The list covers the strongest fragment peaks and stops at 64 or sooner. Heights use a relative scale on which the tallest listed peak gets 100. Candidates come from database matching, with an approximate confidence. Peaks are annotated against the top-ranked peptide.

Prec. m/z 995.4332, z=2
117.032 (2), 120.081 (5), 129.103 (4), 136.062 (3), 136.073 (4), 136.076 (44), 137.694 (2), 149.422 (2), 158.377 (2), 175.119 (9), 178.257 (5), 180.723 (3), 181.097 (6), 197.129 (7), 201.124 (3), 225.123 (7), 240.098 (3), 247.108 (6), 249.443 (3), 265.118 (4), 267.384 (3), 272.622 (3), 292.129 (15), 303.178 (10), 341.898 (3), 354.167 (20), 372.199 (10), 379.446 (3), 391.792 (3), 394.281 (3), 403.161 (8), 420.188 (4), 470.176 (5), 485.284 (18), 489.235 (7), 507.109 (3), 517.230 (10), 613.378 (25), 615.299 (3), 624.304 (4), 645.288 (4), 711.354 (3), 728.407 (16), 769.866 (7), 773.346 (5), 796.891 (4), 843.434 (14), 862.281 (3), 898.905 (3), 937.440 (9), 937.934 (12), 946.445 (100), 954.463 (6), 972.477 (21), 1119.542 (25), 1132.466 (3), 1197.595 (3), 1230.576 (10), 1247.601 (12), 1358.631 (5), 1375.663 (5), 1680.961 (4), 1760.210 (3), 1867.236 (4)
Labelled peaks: 120.081 F immonium; 136.076 Y immonium; 175.119 y1; 197.129 a2; 225.123 b2; 292.129 internal YQ; 303.178 y2; 354.167 b3; 372.199 y3-H3PO4; 420.188 internal YQQ; 470.176 y3; 485.284 y4-H3PO4; 489.235 a4; 517.230 b4; 613.378 y5-H3PO4; 624.304 y10-H3PO4++; 645.288 b5; 711.354 y5; 728.407 y6-H3PO4; 769.866 y12-H3PO4++; 773.346 b6; 843.434 y7-H3PO4; 946.445 p-H3PO4++; 972.477 y8-H3PO4; 1119.542 y9-H3PO4; 1247.601 y10-H3PO4; 1375.663 y11-H3PO4
Sequence: (pyro)-QLEYQQFEDDKLS(ph)QR (near certain)
PTMs: cyclisation to pyroglutamate on the N-terminus and phosphorylation on S13 | Elemental formula: C83H125N22O33P | Monoisotopic mass: 1988.8517 Da | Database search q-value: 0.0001 | Observed mass: 1988.852 Da

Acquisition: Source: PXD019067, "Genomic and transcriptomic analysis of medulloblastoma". The sample was obtained from Mus musculus. Proteolysis was carried out with trypsin. The instrument in this experiment was LTQ Orbitrap Elite.